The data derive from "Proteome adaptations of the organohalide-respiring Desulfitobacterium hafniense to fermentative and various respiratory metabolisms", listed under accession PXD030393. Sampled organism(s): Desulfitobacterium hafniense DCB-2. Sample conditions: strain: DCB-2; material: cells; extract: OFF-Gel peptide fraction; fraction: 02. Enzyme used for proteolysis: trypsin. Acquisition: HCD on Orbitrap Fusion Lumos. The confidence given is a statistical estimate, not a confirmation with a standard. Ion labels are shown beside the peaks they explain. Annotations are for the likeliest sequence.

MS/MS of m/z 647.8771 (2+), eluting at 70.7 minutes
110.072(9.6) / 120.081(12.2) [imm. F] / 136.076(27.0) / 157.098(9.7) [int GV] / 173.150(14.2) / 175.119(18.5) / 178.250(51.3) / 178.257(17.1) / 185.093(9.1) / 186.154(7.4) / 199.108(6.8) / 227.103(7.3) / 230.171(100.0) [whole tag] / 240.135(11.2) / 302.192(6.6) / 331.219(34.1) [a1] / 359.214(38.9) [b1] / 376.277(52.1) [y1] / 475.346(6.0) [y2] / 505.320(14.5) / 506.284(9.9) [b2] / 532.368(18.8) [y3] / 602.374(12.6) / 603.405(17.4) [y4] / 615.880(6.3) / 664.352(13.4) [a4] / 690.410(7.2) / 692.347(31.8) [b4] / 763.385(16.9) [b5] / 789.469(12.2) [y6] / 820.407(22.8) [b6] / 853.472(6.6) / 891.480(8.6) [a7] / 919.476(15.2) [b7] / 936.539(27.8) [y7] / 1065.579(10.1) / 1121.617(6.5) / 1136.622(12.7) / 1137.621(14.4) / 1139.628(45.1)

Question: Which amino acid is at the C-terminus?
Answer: K = lysine.

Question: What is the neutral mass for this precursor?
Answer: 1293.740 Da = 2 × (m/z − 1.00728).

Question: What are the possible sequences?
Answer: [TMT6plex]-EFGEAGVK[TMT6plex], secure

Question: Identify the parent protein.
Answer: FAD linked oxidase domain protein (Dhaf_4518, B8FWM1), residues 431 to 438.

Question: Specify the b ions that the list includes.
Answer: b1, b2, b4, b5, b6 and b7.